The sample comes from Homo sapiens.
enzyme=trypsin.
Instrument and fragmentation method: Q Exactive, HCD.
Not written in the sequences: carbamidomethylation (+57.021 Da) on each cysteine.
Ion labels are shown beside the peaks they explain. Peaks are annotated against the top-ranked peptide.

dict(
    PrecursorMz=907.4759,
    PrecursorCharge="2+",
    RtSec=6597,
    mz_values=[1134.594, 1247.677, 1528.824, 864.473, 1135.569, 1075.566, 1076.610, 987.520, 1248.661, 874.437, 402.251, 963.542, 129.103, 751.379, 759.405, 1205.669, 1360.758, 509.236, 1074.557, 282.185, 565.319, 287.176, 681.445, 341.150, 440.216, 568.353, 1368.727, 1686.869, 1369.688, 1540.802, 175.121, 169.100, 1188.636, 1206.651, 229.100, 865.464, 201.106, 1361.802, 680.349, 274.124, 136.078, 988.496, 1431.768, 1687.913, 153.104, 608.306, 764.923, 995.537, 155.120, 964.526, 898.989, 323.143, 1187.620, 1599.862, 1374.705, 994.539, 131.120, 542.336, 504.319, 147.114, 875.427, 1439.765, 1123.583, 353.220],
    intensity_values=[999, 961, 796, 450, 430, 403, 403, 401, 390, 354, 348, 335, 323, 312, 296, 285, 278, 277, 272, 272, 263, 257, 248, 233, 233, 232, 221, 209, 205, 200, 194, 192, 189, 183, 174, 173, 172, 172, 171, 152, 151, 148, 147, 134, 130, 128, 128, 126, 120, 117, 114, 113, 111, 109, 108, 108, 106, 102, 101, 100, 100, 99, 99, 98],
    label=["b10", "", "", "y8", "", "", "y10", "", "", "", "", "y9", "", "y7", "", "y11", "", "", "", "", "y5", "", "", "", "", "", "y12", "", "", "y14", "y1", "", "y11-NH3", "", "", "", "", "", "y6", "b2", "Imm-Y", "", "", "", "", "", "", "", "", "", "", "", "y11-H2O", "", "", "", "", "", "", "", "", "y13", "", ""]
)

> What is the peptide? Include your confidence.
ICTAYELVLADGSFVR (99%)

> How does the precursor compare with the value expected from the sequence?
theoretical_mz=907.4613; error=+16.1 ppm.

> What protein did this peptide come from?
Delta(24)-sterol reductase (DHCR24, Q15392), residues 186 to 201.

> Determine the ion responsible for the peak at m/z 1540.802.
m/z: 1540.802 | Ion: y14 | Description: the last 14 residues (TAYELVLADGSFVR), charge 1+

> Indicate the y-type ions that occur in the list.
y1, y5, y6, y7, y8, y9, y10, y11, y12, y13 and y14.